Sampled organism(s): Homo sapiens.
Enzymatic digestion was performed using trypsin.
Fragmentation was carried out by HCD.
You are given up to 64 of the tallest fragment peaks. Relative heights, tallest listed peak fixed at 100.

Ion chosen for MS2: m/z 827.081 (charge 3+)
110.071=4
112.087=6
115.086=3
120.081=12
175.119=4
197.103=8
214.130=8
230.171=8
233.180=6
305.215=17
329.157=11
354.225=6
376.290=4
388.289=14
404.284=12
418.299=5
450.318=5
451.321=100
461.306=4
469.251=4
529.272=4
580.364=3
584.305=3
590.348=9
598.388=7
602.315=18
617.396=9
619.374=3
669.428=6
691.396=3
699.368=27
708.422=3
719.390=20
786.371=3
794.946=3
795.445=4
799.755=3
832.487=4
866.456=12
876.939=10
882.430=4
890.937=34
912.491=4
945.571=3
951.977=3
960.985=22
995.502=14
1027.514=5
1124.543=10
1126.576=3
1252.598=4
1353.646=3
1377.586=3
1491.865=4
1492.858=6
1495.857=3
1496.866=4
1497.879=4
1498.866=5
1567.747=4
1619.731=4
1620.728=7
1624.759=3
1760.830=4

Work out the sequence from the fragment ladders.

From precursor m/z 827.081 and charge 3+, the neutral mass comes to 2478.221 Da.

y series from the C-terminal end, starting value H2O + H+ (19.018):
y1 451.321: +432.303 = K(+304.21)
y2 602.315: +150.994 = C(+47.98)
y3 699.368: +97.053 = P
y5 912.491: +213.123 = a gap (could be G + R, or N + V, in either order)
y6 1027.514: +115.023 = D
y7 1126.576: +99.062 = V
y 1760.830: +634.254 = an unassigned stretch
Spacing between the final y ion and MH+: 718.40 = an unassigned stretch

The b-ion series, read from the N-terminus, with a start of 1.007 (one proton):
b1 404.284: +403.277 = V with the terminal +304.21
b2 461.306: +57.022 = G
b3 590.348: +129.042 = E
b4 719.390: +129.042 = E
b5 866.456: +147.066 = F
b6 995.502: +129.046 = E
b7 1124.543: +129.041 = E
b8 1252.598: +128.055 = Q
b9 1353.646: +101.048 = T
b11 1567.747: +214.101 = a gap (could be D + V, in either order)
b12 1624.759: +57.012 = G

Given the precursor mass, the b ion at 1624.759 and the y ion at 699.368 break bonds that are 156.11 apart: R

Peptide match (+304.21)-VGEEFEEQTVDGRPC(+47.98)K(+304.21); calc. mass 2478.219 Da.

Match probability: 0.90
Fragment matches: {"Imm-R-NH3": 112.087, "Imm-F": 120.081, "GR internal": 214.130, "cleaved tag": 305.215, "DGR internal": 329.157, "a1": 376.290, "b1": 404.284, "y1": 451.321, "b2": 461.306, "y2-H2O": 584.305, "b3": 590.348, "y2": 602.315, "a4": 691.396, "y3": 699.368, "b4": 719.390, "b5": 866.456, "b13-NH3(2+)": 882.430, "b13(2+)": 890.937, "y5": 912.491, "b6": 995.502, "y6": 1027.514, "b7": 1124.543, "y7": 1126.576, "b8": 1252.598, "b9": 1353.646, "b11": 1567.747, "b12": 1624.759, "y12": 1760.830}